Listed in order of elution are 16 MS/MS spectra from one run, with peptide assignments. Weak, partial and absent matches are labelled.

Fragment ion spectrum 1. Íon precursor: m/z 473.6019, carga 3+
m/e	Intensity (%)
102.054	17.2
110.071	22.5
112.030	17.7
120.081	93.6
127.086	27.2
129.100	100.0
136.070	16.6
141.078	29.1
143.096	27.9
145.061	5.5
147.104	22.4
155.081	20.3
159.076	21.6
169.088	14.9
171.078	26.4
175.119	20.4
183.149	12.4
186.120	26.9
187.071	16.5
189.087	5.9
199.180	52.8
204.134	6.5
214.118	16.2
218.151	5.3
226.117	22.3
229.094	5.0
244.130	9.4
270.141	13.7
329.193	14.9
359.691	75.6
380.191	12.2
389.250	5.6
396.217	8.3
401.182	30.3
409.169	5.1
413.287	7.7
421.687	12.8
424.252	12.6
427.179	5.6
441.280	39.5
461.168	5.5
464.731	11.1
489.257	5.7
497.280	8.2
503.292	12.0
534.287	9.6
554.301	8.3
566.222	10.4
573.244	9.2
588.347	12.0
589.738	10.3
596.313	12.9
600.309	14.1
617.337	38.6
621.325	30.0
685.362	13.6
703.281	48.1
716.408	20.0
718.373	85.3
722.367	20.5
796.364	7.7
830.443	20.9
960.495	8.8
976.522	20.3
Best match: KVNVFNVNNNKK selected as M+1 [99%]
Peak identities:
| m/z | ion |
|---|---|
| 389.250 | y3 |
| 503.292 | y4 |
| 617.337 | y5 |
| 716.408 | y6 |
| 830.443 | y7 |
| 489.257 | y8^2+ |
| 441.280 | b4 |
| 588.347 | b5 |
| 600.309 | y5-NH3 |
| 960.495 | y8-NH3 |
| 424.252 | b4-NH3 |
| 685.362 | b6-NH3 |
| 413.287 | a4 |
| 120.081 | Imm-F |

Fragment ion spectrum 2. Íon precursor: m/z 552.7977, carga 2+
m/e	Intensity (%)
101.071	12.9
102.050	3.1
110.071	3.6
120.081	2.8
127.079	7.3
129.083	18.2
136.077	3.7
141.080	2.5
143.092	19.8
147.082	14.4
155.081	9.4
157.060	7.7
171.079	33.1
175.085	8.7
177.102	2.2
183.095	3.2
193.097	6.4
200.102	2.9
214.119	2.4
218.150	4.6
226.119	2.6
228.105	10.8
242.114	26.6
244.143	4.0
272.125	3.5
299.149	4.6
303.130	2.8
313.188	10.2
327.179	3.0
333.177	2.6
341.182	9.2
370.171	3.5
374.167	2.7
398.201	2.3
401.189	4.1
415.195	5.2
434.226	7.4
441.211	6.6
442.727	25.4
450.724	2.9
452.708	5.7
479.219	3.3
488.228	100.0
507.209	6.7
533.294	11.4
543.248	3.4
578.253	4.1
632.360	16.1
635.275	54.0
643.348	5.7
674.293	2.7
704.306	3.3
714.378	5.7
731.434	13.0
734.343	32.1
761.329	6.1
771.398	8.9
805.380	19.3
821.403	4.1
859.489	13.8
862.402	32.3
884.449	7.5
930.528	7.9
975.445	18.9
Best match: SSAGAVVVTN[Deamidated]AK [90%]
Peak identities:
| m/z | ion |
|---|---|
| 218.150 | y2 |
| 333.177 | y3 |
| 434.226 | y4 |
| 533.294 | y5 |
| 632.360 | y6 |
| 731.434 | y7 |
| 859.489 | y9 |
| 930.528 | y10 |
| 303.130 | b4 |
| 374.167 | b5 |
| 157.060 | b2-H2O |

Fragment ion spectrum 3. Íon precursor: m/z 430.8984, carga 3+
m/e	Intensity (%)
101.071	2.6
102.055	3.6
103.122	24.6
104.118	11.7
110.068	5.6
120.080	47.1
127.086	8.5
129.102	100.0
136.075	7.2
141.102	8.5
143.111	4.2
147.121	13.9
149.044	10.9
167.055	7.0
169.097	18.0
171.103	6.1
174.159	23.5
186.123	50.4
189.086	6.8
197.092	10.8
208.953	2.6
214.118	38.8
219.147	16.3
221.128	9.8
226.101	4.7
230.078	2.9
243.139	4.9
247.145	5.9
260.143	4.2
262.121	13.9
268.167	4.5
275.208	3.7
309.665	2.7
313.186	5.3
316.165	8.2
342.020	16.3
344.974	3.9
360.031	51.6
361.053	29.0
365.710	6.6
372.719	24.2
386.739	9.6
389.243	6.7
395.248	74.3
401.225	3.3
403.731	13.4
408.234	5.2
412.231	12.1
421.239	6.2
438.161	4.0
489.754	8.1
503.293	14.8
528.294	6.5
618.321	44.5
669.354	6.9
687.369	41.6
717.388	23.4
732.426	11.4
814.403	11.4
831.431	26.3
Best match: VNVFNVN[Deamidated]NNKK [95%]
Peak identities:
| m/z | ion |
|---|---|
| 275.208 | y2 |
| 503.293 | y4 |
| 618.321 | y5 |
| 309.665 | y5^2+ |
| 717.388 | y6 |
| 831.431 | y7 |
| 489.754 | y8^2+ |
| 214.118 | b2 |
| 313.186 | b3 |
| 129.102 | y1-H2O |
| 814.403 | y7-NH3 |
| 197.092 | b2-NH3 |
| 186.123 | a2 |
| 120.080 | Imm-F |

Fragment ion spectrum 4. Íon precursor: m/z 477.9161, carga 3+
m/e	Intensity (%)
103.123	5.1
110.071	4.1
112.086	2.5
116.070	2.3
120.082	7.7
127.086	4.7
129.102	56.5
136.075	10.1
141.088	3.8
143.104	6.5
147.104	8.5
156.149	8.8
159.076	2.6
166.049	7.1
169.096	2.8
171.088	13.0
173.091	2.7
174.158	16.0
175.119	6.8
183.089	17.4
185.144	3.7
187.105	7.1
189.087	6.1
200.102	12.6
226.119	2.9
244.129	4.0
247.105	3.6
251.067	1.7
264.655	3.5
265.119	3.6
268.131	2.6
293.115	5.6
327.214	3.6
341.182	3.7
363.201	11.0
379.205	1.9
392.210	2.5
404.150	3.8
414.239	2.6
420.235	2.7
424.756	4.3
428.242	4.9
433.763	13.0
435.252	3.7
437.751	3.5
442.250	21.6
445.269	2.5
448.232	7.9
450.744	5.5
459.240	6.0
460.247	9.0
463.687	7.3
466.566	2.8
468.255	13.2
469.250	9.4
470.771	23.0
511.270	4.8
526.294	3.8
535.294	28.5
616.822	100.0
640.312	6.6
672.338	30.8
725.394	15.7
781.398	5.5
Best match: AQYEALVET[Dehydrated]NRR [85%]
Peak identities:
| m/z | ion |
|---|---|
| 175.119 | y1 |
| 445.269 | y3 |
| 264.655 | y4^2+ |
| 435.252 | y7^2+ |
| 470.771 | y8^2+ |
| 535.294 | y9^2+ |
| 616.822 | y10^2+ |
| 200.102 | b2 |
| 428.242 | y3-NH3 |
| 511.270 | y4-NH3 |
| 640.312 | y5-NH3 |
| 526.294 | y9-H2O^2+ |
| 672.338 | y11-NH3^2+ |
| 112.086 | Imm-R-NH3 |
| 136.075 | Imm-Y |

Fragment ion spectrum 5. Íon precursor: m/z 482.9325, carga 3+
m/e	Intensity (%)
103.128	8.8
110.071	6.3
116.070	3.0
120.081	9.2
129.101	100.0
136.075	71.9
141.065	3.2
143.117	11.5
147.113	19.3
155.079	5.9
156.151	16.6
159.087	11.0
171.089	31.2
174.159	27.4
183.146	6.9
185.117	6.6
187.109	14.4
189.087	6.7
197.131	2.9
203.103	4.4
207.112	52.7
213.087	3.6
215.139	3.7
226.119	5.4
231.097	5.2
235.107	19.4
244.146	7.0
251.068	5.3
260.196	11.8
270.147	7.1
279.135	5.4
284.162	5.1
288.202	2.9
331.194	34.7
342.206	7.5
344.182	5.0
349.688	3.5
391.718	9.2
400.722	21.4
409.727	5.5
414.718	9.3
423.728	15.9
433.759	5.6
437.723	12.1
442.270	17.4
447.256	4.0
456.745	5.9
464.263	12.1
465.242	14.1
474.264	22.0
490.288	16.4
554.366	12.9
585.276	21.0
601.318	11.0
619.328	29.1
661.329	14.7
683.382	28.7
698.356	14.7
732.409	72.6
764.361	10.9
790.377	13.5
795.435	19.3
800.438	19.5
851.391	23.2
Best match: KNVVITESGWPSK selected as M+2 [70%]
Peak identities:
| m/z | ion |
|---|---|
| 147.113 | y1 |
| 331.194 | y3 |
| 661.329 | y6 |
| 790.377 | y7 |
| 554.366 | b5 |
| 129.101 | y1-H2O |
| 226.119 | b2-NH3 |

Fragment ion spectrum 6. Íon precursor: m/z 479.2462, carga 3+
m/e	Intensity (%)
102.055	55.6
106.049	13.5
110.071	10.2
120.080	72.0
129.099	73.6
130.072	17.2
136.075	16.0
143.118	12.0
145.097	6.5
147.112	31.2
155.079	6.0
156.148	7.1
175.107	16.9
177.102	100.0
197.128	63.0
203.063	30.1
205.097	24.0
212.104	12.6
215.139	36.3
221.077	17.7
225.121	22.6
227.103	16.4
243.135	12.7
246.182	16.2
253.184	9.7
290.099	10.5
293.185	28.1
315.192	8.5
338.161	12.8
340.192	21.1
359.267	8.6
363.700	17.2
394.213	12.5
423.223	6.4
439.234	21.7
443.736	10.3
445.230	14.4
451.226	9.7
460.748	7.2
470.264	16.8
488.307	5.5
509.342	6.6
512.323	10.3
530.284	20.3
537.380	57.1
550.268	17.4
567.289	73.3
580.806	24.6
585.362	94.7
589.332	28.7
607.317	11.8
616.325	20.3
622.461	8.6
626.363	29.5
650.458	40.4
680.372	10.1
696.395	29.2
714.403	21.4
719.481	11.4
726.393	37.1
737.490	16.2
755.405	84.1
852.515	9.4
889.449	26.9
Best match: GFATGIYHGSLNAK [99%]
Peak identities:
| m/z | ion |
|---|---|
| 147.112 | y1 |
| 589.332 | y6 |
| 726.393 | y7 |
| 363.700 | y7^2+ |
| 889.449 | y8 |
| 445.230 | y8^2+ |
| 530.284 | y10^2+ |
| 580.806 | y11^2+ |
| 616.325 | y12^2+ |
| 205.097 | b2 |
| 607.317 | y12-H2O^2+ |
| 177.102 | a2 |
| 110.071 | Imm-H |
| 120.080 | Imm-F |
| 136.075 | Imm-Y |

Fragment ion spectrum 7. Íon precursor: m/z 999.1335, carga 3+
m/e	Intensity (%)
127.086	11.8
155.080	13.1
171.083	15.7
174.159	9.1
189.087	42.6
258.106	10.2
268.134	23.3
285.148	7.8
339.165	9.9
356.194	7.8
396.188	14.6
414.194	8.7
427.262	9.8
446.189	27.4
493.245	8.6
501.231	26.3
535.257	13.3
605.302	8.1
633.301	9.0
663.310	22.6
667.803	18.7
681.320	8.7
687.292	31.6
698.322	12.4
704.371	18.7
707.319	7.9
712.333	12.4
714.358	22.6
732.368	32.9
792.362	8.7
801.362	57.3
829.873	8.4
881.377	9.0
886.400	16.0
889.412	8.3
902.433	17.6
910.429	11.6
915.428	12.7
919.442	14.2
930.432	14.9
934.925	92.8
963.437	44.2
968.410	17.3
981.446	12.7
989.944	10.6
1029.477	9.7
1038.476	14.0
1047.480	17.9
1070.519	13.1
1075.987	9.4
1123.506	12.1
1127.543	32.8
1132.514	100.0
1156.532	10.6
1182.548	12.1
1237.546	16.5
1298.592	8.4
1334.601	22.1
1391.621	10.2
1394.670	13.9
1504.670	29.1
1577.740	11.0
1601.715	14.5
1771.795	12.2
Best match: unidentified

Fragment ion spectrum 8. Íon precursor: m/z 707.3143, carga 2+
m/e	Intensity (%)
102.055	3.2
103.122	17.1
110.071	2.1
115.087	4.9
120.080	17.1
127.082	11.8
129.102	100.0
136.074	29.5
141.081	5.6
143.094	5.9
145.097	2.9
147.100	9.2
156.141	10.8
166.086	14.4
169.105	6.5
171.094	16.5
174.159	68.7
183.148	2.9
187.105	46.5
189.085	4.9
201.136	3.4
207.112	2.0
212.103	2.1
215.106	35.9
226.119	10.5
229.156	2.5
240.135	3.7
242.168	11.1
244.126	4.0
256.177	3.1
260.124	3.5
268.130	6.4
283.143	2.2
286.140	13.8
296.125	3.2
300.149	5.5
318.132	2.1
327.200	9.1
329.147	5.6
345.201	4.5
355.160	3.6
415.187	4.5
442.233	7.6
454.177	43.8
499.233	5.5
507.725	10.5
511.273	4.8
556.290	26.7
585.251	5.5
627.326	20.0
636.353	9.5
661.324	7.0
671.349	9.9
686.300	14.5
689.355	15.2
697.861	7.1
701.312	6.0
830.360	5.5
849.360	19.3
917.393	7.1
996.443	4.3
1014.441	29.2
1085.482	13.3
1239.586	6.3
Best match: DVANPSEKDEYF [99%]
Peak identities:
| m/z | ion |
|---|---|
| 166.086 | y1 |
| 329.147 | y2 |
| 701.312 | y5 |
| 830.360 | y6 |
| 917.393 | y7 |
| 1014.441 | y8 |
| 507.725 | y8^2+ |
| 215.106 | b2 |
| 286.140 | b3 |
| 1085.482 | b10 |
| 996.443 | y8-H2O |
| 268.130 | b3-H2O |
| 187.105 | a2 |
| 442.233 | internal PSEK |
| 686.300 | internal PSEKDE |
| 102.055 | Imm-E |
| 120.080 | Imm-F |
| 136.074 | Imm-Y |

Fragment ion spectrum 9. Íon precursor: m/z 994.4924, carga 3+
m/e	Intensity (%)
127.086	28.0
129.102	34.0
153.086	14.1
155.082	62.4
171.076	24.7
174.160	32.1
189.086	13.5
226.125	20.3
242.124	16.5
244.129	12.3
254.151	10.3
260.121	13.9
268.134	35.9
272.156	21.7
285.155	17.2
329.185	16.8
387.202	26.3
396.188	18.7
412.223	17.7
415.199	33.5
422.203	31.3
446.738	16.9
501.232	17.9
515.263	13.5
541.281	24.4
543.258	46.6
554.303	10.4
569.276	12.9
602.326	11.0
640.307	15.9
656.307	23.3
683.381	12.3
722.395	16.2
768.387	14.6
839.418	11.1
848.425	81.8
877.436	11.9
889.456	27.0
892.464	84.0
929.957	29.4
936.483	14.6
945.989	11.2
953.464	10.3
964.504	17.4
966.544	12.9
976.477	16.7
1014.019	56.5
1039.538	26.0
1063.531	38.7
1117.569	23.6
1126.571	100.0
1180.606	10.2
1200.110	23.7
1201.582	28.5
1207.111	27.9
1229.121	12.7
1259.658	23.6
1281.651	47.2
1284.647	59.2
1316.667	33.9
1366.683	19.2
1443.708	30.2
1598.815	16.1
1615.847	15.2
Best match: KFKELQDFAIFTTDLDN[Deamidated]VHDENIAR selected as M+1 [25%] or KFKELQDFAIFTTDLDNVHDENIAR selected as M+2 [10%]
Peak identities for the first candidate:
| m/z | ion |
|---|---|
| 602.326 | y5 |
| 953.464 | y8 |
| 554.303 | b9^2+ |
| 640.307 | y11-NH3^2+ |

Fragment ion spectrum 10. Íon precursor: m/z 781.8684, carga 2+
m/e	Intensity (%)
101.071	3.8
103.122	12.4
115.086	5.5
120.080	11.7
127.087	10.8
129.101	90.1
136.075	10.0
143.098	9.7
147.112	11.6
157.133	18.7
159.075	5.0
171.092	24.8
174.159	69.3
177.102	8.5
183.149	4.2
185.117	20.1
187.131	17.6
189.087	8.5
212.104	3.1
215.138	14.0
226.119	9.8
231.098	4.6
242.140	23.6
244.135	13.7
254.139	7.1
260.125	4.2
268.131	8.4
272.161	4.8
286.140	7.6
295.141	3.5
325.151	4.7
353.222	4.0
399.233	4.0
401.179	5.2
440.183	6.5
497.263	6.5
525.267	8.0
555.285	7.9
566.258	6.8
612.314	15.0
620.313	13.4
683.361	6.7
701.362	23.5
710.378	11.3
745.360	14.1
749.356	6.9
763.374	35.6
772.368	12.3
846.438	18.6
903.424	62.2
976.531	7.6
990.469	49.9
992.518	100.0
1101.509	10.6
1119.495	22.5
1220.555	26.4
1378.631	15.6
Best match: LAGTTESPGEYFYK [99%]
Peak identities:
| m/z | ion |
|---|---|
| 147.112 | y1 |
| 620.313 | y4 |
| 749.356 | y5 |
| 903.424 | y7 |
| 990.469 | y8 |
| 1119.495 | y9 |
| 1220.555 | y10 |
| 1378.631 | y12 |
| 1101.509 | y9-H2O |
| 555.285 | b6-H2O |
| 157.133 | a2 |
| 260.125 | internal GTT |
| 440.183 | internal EYF |
| 120.080 | Imm-F |
| 136.075 | Imm-Y |

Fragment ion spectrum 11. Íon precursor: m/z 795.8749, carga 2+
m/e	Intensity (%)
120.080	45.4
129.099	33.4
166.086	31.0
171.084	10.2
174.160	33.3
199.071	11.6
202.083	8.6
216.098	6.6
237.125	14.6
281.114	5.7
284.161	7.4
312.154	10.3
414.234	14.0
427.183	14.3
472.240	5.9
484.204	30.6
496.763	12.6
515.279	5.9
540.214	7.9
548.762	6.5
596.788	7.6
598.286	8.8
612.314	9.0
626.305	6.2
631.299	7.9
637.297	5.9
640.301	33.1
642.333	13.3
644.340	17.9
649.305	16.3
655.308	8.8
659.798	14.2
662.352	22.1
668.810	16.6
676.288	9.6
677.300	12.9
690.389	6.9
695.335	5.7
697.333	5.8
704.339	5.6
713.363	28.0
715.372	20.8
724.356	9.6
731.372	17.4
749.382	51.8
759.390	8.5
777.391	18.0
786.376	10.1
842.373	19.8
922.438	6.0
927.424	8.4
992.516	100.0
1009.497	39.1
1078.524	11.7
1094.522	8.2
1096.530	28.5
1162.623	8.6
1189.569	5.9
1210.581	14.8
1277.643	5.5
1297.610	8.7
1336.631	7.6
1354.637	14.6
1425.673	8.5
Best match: KGEVTFSPYSNSGAF [99%]
Peak identities:
| m/z | ion |
|---|---|
| 166.086 | y1 |
| 237.125 | y2 |
| 842.373 | y8 |
| 414.234 | b4 |
| 515.279 | b5 |
| 662.352 | b6 |
| 749.382 | b7 |
| 1009.497 | b9 |
| 1096.530 | b10 |
| 548.762 | b10^2+ |
| 1210.581 | b11 |
| 1297.610 | b12 |
| 649.305 | b12^2+ |
| 1354.637 | b13 |
| 1425.673 | b14 |
| 644.340 | b6-H2O |
| 731.372 | b7-H2O |
| 1078.524 | b10-H2O |
| 596.788 | b11-H2O^2+ |
| 640.301 | b12-H2O^2+ |
| 1336.631 | b13-H2O |
| 668.810 | b13-H2O^2+ |
| 704.339 | b14-H2O^2+ |
| 202.083 | internal SN |
| 216.098 | internal SGA |
| 120.080 | Imm-F |

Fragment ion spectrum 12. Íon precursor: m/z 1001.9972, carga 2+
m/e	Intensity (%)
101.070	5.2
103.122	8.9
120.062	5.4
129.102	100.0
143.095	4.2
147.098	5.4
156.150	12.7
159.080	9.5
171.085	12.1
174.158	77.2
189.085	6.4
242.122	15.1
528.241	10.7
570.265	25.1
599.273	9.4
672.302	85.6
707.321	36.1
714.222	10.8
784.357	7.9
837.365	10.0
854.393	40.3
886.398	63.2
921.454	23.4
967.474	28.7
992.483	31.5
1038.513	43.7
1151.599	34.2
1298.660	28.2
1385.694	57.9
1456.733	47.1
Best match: GTTGTQASFLALFHGNHDK selected as M+1 [99%]
Peak identities:
| m/z | ion |
|---|---|
| 570.265 | y5 |
| 707.321 | y6 |
| 854.393 | y7 |
| 967.474 | y8 |
| 1038.513 | y9 |
| 1151.599 | y10 |
| 1298.660 | y11 |
| 1385.694 | y12 |
| 1456.733 | y13 |
| 129.102 | y1-H2O |
| 837.365 | y7-NH3 |
| 528.241 | b6-H2O |
| 599.273 | b7-H2O |
| 992.483 | p-H2O^2+ |
| 101.070 | Imm-Q |

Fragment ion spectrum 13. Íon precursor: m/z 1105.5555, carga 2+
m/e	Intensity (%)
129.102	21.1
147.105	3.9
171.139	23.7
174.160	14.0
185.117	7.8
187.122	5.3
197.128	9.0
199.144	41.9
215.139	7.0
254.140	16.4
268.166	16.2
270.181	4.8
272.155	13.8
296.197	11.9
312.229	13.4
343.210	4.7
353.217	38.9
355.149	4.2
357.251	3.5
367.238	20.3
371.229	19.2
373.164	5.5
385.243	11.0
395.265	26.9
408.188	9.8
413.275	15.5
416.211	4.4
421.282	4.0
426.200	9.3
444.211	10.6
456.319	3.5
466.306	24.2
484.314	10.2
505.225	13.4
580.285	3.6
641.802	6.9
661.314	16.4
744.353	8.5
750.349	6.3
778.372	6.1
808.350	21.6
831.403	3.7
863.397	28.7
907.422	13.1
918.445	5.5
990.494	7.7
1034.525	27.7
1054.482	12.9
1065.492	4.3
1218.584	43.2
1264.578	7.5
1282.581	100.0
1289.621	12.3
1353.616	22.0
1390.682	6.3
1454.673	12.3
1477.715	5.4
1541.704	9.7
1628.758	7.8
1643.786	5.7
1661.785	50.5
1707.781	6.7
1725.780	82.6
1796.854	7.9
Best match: VVITAPSSTAPMFVM[Oxidation]GVNEDK selected as M+1 [99%]
Peak identities:
| m/z | ion |
|---|---|
| 505.225 | y4 |
| 661.314 | y6 |
| 808.350 | y7 |
| 907.422 | y8 |
| 1054.482 | y9 |
| 1282.581 | y11 |
| 641.802 | y11^2+ |
| 1353.616 | y12 |
| 1454.673 | y13 |
| 1541.704 | y14 |
| 1725.780 | y16 |
| 863.397 | y16^2+ |
| 199.144 | b2 |
| 312.229 | b3 |
| 413.275 | b4 |
| 484.314 | b5 |
| 129.102 | y1-H2O |
| 744.353 | y7-CH4SO |
| 990.494 | y9-CH4SO |
| 1218.584 | y11-CH4SO |
| 1264.578 | y11-H2O |
| 1289.621 | y12-CH4SO |
| 1661.785 | y16-CH4SO |
| 1707.781 | y16-H2O |
| 395.265 | b4-H2O |
| 466.306 | b5-H2O |
| 456.319 | a5 |
| 197.128 | internal IT-H2O |
| 215.139 | internal IT |
| 385.243 | internal VITA |
| 444.211 | internal PSSTA |

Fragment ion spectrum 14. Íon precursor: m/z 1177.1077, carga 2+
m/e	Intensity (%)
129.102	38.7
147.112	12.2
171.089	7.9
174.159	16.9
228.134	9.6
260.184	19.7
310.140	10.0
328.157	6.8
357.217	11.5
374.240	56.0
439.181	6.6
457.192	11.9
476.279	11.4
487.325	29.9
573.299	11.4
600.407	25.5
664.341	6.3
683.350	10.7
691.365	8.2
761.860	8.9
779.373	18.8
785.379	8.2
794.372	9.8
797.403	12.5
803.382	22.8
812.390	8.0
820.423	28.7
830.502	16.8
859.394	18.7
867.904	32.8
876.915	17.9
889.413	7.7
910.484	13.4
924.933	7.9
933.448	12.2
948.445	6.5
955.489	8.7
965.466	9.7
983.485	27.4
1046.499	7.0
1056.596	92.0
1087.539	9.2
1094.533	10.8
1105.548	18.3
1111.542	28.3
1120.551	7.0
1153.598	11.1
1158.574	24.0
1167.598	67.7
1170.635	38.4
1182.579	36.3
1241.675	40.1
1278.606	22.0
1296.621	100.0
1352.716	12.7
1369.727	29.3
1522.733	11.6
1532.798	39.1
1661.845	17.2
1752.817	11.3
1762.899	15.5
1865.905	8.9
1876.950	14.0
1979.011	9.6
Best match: KFSLNTEYQANPETELINLK selected as M+1 [99%]
Peak identities:
| m/z | ion |
|---|---|
| 147.112 | y1 |
| 374.240 | y3 |
| 487.325 | y4 |
| 600.407 | y5 |
| 830.502 | y7 |
| 1056.596 | y9 |
| 1170.635 | y10 |
| 1241.675 | y11 |
| 1369.727 | y12 |
| 1532.798 | y13 |
| 1661.845 | y14 |
| 1762.899 | y15 |
| 1876.950 | y16 |
| 476.279 | b4 |
| 691.365 | b6 |
| 820.423 | b7 |
| 983.485 | b8 |
| 1111.542 | b9 |
| 1182.579 | b10 |
| 1296.621 | b11 |
| 1522.733 | b13 |
| 761.860 | b13^2+ |
| 812.390 | b14^2+ |
| 1752.817 | b15 |
| 876.915 | b15^2+ |
| 1865.905 | b16 |
| 933.448 | b16^2+ |
| 1979.011 | b17 |
| 129.102 | y1-H2O |
| 357.217 | y3-NH3 |
| 1153.598 | y10-NH3 |
| 1352.716 | y12-NH3 |
| 573.299 | b5-NH3 |
| 803.382 | b7-NH3 |
| 965.466 | b8-H2O |
| 1094.533 | b9-NH3 |
| 1278.606 | b11-H2O |
| 867.904 | b15-H2O^2+ |
| 924.933 | b16-NH3^2+ |
| 955.489 | a8 |
| 1167.598 | p-H2O^2+ |
| 228.134 | internal LN |
| 457.192 | internal PETE |

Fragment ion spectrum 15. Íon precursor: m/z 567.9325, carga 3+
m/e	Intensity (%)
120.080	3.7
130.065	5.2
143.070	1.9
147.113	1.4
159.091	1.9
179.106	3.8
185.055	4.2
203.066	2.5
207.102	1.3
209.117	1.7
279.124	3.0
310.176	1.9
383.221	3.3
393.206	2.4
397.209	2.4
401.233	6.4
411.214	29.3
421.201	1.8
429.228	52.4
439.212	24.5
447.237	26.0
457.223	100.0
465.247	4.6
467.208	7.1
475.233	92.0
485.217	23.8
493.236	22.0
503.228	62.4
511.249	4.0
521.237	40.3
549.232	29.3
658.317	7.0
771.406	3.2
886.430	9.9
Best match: DDPTWTVDLFNSYK selected as M+1 [90%]
Peak identities:
| m/z | ion |
|---|---|
| 147.113 | y1 |
| 310.176 | y2 |
| 397.209 | y3 |
| 511.249 | y4 |
| 658.317 | y5 |
| 771.406 | y6 |
| 886.430 | y7 |
| 493.236 | y4-H2O |
| 203.066 | a2 |
| 120.080 | Imm-F |
| 159.091 | Imm-W |

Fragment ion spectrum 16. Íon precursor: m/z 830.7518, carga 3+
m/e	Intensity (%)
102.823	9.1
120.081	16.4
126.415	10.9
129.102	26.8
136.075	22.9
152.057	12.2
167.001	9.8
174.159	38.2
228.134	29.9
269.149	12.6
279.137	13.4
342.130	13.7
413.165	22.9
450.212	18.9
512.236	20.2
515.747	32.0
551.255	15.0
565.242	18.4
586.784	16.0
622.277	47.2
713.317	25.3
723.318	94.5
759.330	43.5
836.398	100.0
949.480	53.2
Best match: INPDEAVAYGAAVQAAILTGDESSK [90%]
Peak identities:
| m/z | ion |
|---|---|
| 450.212 | y4 |
| 565.242 | y5 |
| 622.277 | y6 |
| 723.318 | y7 |
| 836.398 | y8 |
| 949.480 | y9 |
| 228.134 | b2 |
| 129.102 | y1-H2O |
| 551.255 | b5-H2O |
| 342.130 | internal PDE |
| 413.165 | internal PDEA |
| 512.236 | internal PDEAV |
| 136.075 | Imm-Y |

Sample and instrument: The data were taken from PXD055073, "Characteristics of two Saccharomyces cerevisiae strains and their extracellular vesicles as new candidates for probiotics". In terms of species, the sample is from Saccharomyces cerevisiae. The study compares the probiotic properties of two Saccharomyces cerevisiae strains with a commercial probiotic yeast (S. boulardii) and characterises their extracellular vesicles. The vesicles were isolated by multistep filtration and their protein cargo was profiled by LC-MS/MS to find extracellular vesicle marker proteins. Dried EV pellets were lysed in SDS/TCEP, alkylated with MMTS, processed by SP3 and digested with trypsin. Peptides ran on an Evosep One with an 88-min C18 gradient and an Orbitrap Exploris 480, positive-mode DDA with HCD. Experimental condition: material: extracellular vesicles. The enzyme used for digestion was trypsin.